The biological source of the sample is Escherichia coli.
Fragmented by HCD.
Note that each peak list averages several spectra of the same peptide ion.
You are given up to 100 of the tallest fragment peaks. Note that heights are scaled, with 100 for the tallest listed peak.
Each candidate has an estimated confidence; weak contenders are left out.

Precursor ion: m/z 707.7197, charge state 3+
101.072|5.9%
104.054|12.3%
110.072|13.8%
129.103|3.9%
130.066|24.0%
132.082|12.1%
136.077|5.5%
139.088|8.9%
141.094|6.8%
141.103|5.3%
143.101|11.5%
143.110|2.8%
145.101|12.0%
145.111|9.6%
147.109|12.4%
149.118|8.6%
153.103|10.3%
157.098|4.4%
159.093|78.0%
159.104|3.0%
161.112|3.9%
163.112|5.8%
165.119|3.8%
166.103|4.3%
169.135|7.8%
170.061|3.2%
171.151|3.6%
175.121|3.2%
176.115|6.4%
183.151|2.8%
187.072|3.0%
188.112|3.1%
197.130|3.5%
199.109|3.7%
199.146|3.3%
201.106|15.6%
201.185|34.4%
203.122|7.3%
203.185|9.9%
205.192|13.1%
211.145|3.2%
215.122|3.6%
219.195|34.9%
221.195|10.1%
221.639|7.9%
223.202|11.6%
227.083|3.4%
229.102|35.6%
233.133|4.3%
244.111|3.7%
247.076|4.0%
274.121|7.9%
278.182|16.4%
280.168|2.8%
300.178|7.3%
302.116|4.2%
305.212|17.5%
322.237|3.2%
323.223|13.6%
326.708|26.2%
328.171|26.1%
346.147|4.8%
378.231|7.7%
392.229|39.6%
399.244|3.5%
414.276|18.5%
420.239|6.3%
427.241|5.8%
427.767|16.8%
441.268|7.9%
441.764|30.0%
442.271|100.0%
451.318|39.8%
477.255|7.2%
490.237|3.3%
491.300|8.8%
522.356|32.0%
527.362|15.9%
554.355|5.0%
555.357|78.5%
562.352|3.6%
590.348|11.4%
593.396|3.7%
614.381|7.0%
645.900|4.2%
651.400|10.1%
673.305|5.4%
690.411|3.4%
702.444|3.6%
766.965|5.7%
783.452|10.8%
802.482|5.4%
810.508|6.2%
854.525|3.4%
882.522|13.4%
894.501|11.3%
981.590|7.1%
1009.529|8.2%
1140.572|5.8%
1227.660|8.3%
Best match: [+304.2054]-HIPMVVMDWGEAK[+304.2054] [near certain]
PTMs: an iTRAQ 8-plex tag on the N-terminus and an iTRAQ 8-plex tag on K13 | Calculated mass: 2120.1372 Da | Backbone bonds with an ion: 11 of 12 | From protein: HTH-type transcriptional repressor PurR (purR, P0ACP7) | Residues: 139-151 | Organism: Escherichia coli | Order not shown by the fragments: W9-G10
Peak assignments: M immonium (104.054), H immonium (110.072), W immonium (159.093), VV-CO internal (171.151), IP-CO internal (183.151), GE internal (187.072), VV internal (199.146), PM-CO internal (201.106), IP internal (211.145), b1++ (221.639), PM internal (229.102), WG internal (244.111), MD internal (247.076), DW-CO internal (274.121), b2++ (278.182), DW internal (302.116), tag ion (305.212), b3++ (326.708), PMV internal (328.171), VMD internal (346.147), b4++ (392.229), a1 (414.276), PMVV internal (427.241), b5++ (441.764), b1 (442.271), y1 (451.318), b6++ (491.300), y2 (522.356), a2 (527.362), b2 (555.357), y3 (651.400), PMVVMD internal (673.305), y4-H2O (690.411), b4 (783.452), a5 (854.525), b5 (882.522), y5 (894.501), b6 (981.590), y6 (1009.529), y7 (1140.572), b8 (1227.660)